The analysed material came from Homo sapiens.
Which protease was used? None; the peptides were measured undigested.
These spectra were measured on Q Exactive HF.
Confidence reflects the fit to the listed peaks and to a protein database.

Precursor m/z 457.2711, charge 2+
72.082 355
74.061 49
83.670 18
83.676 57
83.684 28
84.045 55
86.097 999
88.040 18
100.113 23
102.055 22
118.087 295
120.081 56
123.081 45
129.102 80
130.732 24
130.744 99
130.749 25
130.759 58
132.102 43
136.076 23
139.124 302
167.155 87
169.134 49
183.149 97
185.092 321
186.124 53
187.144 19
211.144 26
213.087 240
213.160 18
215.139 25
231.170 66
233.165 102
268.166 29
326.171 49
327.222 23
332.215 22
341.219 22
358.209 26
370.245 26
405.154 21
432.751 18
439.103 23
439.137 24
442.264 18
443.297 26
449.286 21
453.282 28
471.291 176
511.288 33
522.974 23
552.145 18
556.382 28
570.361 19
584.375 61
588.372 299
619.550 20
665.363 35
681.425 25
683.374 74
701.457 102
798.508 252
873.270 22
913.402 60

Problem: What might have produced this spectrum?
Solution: DPIGKATLV
Est. probability: 99%

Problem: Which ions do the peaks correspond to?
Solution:
y1	118.087
y2	231.170
y3	332.215
y6	588.372
y7	701.457
y8	798.508
b2	213.087
b3	326.171
b5	511.288
b7	683.374
y2-18	213.160
y6-18	570.361
b7-18	665.363
a1	88.040
a2	185.092
int PI-28	183.149
int GK	186.124
int TL-28	187.144
int PI	211.144
int TL	215.139
int PIG	268.166
int GKAT	358.209
int IGKA	370.245
imm V	72.082
imm T	74.061
imm L/I	86.097

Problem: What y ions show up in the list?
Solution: y1, y2, y3, y6, y7 and y8.